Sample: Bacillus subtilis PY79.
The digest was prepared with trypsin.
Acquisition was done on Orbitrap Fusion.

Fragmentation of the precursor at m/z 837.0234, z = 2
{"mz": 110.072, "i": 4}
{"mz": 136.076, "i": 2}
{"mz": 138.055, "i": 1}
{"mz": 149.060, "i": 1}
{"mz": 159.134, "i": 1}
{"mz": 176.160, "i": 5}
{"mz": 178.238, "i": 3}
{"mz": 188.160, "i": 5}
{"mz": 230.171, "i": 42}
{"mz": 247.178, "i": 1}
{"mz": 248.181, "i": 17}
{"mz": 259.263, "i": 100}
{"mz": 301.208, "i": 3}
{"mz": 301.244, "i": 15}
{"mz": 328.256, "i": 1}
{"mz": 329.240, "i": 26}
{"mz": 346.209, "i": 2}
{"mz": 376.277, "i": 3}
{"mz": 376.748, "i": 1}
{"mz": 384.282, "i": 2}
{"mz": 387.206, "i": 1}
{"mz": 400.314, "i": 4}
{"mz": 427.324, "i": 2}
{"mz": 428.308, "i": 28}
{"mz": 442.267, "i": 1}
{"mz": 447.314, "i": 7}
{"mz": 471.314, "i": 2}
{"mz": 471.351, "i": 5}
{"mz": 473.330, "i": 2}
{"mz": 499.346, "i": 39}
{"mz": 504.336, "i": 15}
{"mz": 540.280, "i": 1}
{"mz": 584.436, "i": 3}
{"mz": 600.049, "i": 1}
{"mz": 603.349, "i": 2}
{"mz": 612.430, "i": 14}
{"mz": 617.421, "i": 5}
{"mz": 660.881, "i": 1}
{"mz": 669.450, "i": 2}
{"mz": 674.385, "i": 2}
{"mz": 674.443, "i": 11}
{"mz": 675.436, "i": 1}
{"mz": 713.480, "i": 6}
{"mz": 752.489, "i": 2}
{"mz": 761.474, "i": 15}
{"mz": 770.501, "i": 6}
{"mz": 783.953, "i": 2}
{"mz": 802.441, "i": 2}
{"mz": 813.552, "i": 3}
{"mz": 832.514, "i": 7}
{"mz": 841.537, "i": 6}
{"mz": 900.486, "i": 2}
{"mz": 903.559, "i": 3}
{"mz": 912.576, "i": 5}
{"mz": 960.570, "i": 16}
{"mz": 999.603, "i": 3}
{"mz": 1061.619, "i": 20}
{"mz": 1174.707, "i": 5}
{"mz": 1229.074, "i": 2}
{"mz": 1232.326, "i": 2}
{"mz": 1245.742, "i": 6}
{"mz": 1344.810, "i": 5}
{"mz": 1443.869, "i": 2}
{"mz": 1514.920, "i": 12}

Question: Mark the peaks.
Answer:
m/z 447.314: y2 +K[TMT6plex]A
m/z 504.336: y3 +G
m/z 617.421: y4 +L
m/z 674.443: y5 +G
m/z 761.474: y6 +S
m/z 832.514: y7 +A
m/z 960.570: y9 +GA
m/z 1061.619: y10 +T
m/z 1174.707: y11 +I
m/z 1245.742: y12 +A
m/z 1344.810: y13 +V
m/z 329.240: b1 +[TMT6plex]-V
m/z 428.308: b2 +V
m/z 499.346: b3 +A
m/z 612.430: b4 +I
m/z 713.480: b5 +T
m/z 770.501: b6 +G
m/z 841.537: b7 +A
m/z 912.576: b8 +A
m/z 999.603: b9 +S
m/z 752.489: b6-18
m/z 301.244: a1
m/z 400.314: a2
m/z 471.351: a3
m/z 584.436: a4
m/z 230.171: whole tag

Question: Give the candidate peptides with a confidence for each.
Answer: [TMT6plex]-VVAITGAASGLGK[TMT6plex]A - 99%